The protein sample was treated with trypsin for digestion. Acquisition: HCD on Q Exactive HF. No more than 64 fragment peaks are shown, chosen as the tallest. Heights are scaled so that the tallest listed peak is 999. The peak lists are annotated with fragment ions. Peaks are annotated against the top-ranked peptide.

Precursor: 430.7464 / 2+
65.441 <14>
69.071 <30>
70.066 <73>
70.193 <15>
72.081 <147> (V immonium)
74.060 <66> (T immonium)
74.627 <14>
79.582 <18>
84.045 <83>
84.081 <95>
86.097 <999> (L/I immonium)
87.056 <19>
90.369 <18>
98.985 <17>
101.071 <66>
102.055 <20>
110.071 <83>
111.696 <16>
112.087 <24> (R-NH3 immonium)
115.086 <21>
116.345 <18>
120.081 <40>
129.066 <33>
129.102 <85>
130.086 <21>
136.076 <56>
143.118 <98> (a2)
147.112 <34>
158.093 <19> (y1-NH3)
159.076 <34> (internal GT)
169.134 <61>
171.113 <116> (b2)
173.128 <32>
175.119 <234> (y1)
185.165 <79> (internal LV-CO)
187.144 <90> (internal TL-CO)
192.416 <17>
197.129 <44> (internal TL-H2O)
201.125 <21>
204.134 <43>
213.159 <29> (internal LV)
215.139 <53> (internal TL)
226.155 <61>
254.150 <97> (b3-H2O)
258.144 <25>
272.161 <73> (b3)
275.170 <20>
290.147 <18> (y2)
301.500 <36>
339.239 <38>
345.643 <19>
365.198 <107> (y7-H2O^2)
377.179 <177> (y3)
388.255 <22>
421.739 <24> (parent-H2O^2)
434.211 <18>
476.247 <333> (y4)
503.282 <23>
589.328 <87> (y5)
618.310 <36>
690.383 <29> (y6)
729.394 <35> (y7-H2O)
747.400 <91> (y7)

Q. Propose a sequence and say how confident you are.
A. IGTLVSDR, probability 99%

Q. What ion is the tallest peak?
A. The ion at m/z 86.097 is L/I immonium, corresponding to the immonium ion of leucine or isoleucine.

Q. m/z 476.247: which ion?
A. The ion observed at m/z 476.247 is y4. It represents the last 4 residues (VSDR), charge 1+.

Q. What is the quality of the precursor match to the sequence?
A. By calculation the m/z is 430.7454, which means an error of +2.2 ppm.

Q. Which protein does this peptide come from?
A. Uridylate kinase (pyrH, A0ABY6ICE9), residues 243 to 250.